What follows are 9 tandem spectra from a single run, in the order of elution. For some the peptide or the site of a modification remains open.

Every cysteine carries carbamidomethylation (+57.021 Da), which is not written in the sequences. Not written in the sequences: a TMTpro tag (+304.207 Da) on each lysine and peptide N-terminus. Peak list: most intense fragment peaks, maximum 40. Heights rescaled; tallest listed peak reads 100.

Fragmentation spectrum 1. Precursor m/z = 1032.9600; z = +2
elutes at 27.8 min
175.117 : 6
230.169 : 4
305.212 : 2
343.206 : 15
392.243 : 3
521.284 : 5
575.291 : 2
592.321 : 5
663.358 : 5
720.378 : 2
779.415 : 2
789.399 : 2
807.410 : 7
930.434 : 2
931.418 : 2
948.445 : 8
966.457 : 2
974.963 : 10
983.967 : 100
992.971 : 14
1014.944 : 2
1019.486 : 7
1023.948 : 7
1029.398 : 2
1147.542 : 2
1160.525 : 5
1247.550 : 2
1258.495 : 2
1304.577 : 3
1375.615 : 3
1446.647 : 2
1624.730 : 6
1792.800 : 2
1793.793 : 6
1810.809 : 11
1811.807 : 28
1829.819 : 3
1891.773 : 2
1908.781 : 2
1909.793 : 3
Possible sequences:
1. SEAAGSPDQGSTYS[Phospho]PAR (good, 95%)
PTMs: phosphorylation on S14 | Calculated monoisotopic mass: 2063.9122 Da | Backbone bonds with an ion: 10 of 16 | Protein: Chloride channel CLIC-like protein 1 (CLCC1, Q96S66) | Location: 519-535
Annotated peaks:
- 983.967: parent-98^2+
- 343.206: y3
- 948.445: y9-98
- 807.410: b6
- 1019.486: b8
- 1023.948: parent-18^2+
- 1624.730: b14-98
- 175.117: y1
- 663.358: b4
- 592.321: b3
- 521.284: b2
- 1160.525: y11-98
- 392.243: b1
- 1304.577: y13-98
- 1375.615: b12-17
- 1446.647: y15-98
- 1792.800: b16-98
- 720.378: b5
- 1029.398: y9-17
- 575.291: y5-98
- 1258.495: y11
- 305.212: whole tag
- 779.415: a6
- 789.399: b6-18
- 1147.542: b9
- 1247.550: y12-98

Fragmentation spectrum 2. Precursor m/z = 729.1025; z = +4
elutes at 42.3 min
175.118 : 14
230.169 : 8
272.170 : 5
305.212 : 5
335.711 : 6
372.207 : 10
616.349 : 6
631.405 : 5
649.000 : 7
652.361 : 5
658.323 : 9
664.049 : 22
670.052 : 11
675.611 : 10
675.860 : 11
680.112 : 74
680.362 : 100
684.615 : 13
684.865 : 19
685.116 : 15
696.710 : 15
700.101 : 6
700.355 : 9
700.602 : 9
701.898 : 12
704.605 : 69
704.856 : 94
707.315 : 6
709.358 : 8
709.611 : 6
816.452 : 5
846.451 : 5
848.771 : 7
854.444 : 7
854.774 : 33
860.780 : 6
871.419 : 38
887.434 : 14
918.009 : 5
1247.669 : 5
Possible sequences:
1. S[Phospho]RSGSS[Phospho]QELDVKPSASPQER (speculative, 10%)
2. S[Phospho]RSGS[Phospho]SQELDVKPSASPQER (speculative, 10%)
3. SRSGS[Phospho]S[Phospho]QELDVKPSASPQER (speculative, 10%)
4. S[Phospho]RS[Phospho]GSSQELDVKPSASPQER (speculative, 10%)
5. none of these (tentative, 60%)
Annotated peaks, taking the likeliest candidate:
- 704.856: parent-98^4+ isotope
- 704.605: parent-98^4+
- 871.419: y8
- 175.118: y1
- 701.898: y10^2+
- 707.315: b10-98^2+
- 305.212: whole tag
- 652.361: y9^2+

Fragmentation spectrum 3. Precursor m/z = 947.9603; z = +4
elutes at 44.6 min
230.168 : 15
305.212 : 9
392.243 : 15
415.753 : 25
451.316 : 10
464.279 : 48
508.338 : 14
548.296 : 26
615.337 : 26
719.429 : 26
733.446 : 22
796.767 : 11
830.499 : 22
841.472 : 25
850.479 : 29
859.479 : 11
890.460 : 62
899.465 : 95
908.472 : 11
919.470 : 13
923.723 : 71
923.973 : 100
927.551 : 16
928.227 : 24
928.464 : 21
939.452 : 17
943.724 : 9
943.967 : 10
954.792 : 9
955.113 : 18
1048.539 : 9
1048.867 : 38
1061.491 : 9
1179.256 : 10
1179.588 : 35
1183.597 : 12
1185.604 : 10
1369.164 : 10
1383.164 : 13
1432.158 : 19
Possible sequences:
1. SSS[Phospho]PAGETEGDREPQARPGEGTAPLPPPGQK (tentative, 45%)
2. SS[Phospho]SPAGETEGDREPQARPGEGTAPLPPPGQK (speculative, 10%)
3. none of these (tentative, 45%)
Annotated peaks, taking the likeliest candidate:
- 464.279: y6^2+
- 548.296: b3-98
- 415.753: y5^2+
- 830.499: y5
- 733.446: y4
- 927.551: y6
- 392.243: b1
- 451.316: y1
- 1048.539: y28^3+
- 305.212: whole tag

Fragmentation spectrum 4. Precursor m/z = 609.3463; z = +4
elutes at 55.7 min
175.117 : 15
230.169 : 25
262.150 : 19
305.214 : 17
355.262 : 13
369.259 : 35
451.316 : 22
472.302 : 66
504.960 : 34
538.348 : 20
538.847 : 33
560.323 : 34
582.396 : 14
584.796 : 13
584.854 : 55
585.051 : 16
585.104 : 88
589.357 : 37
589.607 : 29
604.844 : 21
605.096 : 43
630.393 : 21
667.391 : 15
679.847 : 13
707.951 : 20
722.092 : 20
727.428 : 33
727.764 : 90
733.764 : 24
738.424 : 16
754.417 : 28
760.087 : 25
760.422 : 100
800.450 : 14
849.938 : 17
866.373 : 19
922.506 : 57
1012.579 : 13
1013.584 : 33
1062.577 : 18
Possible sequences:
1. KPLEIRS[Phospho]PSAESK (firm, 98%)
PTMs: phosphorylation on S7 | Calculated monoisotopic mass: 2433.3814 Da | Backbone bonds with an ion: 7 of 12 | Protein: RAD51-associated protein 1 (RAD51AP1, Q96B01) | Location: 288-300
Annotated peaks:
- 585.104: parent-98^4+ isotope
- 922.506: y6
- 584.854: parent-98^4+
- 605.096: parent-17^4+
- 369.259: b1^2+
- 504.960: b7^3+
- 538.847: b4^2+
- 451.316: y1
- 604.844: parent-18^4+
- 707.951: b7-98^2+
- 538.348: y2
- 305.214: whole tag
- 738.424: y4
- 667.391: y3
- 800.450: y12-98^2+
- 679.847: y9^2+

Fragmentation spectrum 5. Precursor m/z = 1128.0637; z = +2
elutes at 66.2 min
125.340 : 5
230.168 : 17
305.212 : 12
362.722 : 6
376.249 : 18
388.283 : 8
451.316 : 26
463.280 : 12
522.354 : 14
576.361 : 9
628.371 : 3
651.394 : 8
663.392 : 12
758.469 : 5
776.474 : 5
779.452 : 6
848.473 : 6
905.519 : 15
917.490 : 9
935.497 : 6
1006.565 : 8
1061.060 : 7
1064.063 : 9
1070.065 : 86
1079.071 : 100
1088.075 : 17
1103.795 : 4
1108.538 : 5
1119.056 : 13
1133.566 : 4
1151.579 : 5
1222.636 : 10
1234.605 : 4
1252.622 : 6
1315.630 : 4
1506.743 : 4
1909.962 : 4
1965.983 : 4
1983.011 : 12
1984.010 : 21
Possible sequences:
1. ASLSLETSESS[Phospho]QEAK (good, 90%)
2. ASLSLETSES[Phospho]SQEAK (speculative, 5%)
PTMs: phosphorylation on S11 | Calculated monoisotopic mass: 2254.1227 Da | Backbone bonds with an ion: 12 of 14 | Protein: Inositol hexakisphosphate kinase 1 (IP6K1, Q92551) | Location: 136-150
Annotated peaks, taking the likeliest candidate:
- 1079.071: parent-98^2+
- 451.316: y1
- 376.249: b1
- 905.519: b6
- 522.354: y2
- 1119.056: parent-18^2+
- 305.212: whole tag
- 463.280: b2
- 663.392: b4
- 1222.636: b9
- 576.361: b3
- 1006.565: b7
- 651.394: y3
- 779.452: y4
- 935.497: y6-98
- 848.473: y5-98
- 1252.622: y9-98
- 776.474: b5
- 758.469: b5-18
- 1151.579: y8-98
- 1506.743: b12-98

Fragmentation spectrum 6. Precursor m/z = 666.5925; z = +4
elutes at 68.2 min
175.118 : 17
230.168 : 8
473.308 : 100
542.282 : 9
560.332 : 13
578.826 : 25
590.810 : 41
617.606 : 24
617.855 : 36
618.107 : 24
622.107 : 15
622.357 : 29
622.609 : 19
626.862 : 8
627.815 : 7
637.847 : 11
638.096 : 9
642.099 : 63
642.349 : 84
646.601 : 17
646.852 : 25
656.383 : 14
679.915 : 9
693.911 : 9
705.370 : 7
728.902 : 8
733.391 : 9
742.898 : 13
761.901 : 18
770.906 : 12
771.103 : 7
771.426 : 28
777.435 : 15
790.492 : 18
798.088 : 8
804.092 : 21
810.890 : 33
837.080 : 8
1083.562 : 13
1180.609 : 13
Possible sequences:
1. NWGAVVRS[Phospho]PEGT[Phospho]PQKIR (good, 90%)
PTMs: phosphorylation on S8 and phosphorylation on T12 | Calculated monoisotopic mass: 2662.3643 Da | Backbone bonds with an ion: 4 of 16 | Protein: Zinc finger C3HC-type protein 1 (ZC3HC1, Q86WB0) | Location: 17-33
Annotated peaks:
- 473.308: y5^2+
- 642.349: parent-98^4+ isotope
- 642.099: parent-98^4+
- 810.890: b12-98^2+
- 578.826: b8-98^2+
- 175.118: y1
- 656.383: y9-98^2+
- 733.391: b4
- 627.815: b8^2+
- 705.370: y9^2+

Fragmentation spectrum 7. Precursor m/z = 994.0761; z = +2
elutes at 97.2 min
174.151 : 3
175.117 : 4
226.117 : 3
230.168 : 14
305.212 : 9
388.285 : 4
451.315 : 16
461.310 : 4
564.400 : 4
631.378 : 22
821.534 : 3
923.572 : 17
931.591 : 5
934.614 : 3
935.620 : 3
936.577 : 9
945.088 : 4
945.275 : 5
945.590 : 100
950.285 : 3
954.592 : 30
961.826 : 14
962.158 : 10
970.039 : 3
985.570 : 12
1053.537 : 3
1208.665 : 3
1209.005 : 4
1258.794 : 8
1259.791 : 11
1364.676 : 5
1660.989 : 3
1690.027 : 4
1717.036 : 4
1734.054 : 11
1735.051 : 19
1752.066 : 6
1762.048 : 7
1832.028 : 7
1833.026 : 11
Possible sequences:
1. RTS[Phospho]PQVLGSILK (good, 95%)
PTMs: phosphorylation on S3 | Calculated monoisotopic mass: 1986.1524 Da | Backbone bonds with an ion: 6 of 11
Annotated peaks:
- 631.378: b3-98
- 451.315: y1
- 985.570: parent-17^2+
- 1259.791: y9 isotope
- 305.212: whole tag
- 1258.794: y9
- 461.310: b1
- 564.400: y2
- 945.088: parent-98^2+
- 821.534: y5
- 935.620: y6 isotope
- 1053.537: b6
- 934.614: y6

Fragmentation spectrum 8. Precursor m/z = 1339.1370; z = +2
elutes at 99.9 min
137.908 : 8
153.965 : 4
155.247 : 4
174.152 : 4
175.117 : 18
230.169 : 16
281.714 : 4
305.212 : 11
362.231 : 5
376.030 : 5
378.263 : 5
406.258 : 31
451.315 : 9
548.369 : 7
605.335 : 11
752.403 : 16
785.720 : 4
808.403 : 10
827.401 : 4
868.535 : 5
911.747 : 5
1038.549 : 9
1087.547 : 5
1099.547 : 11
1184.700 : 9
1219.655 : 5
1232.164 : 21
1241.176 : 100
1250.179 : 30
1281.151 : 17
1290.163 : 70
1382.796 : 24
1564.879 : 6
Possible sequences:
1. TPS[Phospho]SEEIS[Phospho]PTKFPGLYR (tentative, 45%)
2. TPSS[Phospho]EEIS[Phospho]PTKFPGLYR (tentative, 40%)
3. none of these (speculative, 15%)
Annotated peaks, taking the likeliest candidate:
- 1290.163: parent-98^2+
- 406.258: b1
- 1382.796: y9
- 175.117: y1
- 752.403: y6
- 305.212: whole tag
- 605.335: y5
- 1184.700: y7
- 378.263: a1

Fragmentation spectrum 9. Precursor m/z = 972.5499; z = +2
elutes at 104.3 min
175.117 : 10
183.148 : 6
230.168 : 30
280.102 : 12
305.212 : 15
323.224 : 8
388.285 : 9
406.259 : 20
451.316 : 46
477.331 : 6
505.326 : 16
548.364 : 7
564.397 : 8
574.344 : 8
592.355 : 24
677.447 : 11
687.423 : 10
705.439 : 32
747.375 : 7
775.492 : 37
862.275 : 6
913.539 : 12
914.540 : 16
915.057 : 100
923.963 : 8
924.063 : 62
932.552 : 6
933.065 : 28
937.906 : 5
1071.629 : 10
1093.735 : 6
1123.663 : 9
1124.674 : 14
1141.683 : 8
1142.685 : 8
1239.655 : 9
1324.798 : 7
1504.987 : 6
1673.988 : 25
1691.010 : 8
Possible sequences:
1. TVSLPLSS[Phospho]PNIK (fair, 80%)
2. TVSLPLS[Phospho]SPNIK (speculative, 15%)
Protein: Ankyrin repeat and KH domain-containing protein 1 (ANKHD1, Q8IWZ3) | Location: 1663-1674
Annotated peaks, taking the likeliest candidate:
- 451.316: y1
- 775.492: y4
- 705.439: b4
- 592.355: b3
- 406.259: b1
- 505.326: b2
- 305.212: whole tag
- 677.447: a4
- 1071.629: b8-98
- 687.423: b4-18
- 1239.655: y8
- 1142.685: y8-98 isotope
- 574.344: b3-18
- 1141.683: y8-98
- 564.397: y2
- 477.331: a2

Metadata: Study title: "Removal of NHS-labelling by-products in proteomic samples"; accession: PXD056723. Species in the dataset: Homo sapiens and Bos taurus. Sample details: strain: Expi293; material: cell line tryptic peptides; treatment: pooled quench conditions; extract: phosphopeptide enriched (Zr IMAC); pooled channels: Tris, hydroxylamine, methylamine quench. Cleaved with trypsin. The instrument was Orbitrap Ascend, and the fragmentation method was HCD.